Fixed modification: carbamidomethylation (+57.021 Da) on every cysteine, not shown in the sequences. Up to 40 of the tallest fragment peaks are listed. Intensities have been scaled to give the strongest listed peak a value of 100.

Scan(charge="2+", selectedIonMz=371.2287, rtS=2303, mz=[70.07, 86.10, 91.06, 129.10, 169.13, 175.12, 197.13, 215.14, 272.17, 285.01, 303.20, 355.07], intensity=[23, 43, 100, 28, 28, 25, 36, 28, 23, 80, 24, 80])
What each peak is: 86.10 immonium L/I, 129.10 y1-H2O, 215.14 a2, 303.20 y3, 70.07 immonium P
Best match: ELPVVGK
Assignment confidence: tentative

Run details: Origin (species): Microbacterium sp. Proteolysis: trypsin. Mass spectrometer: Q Exactive HF.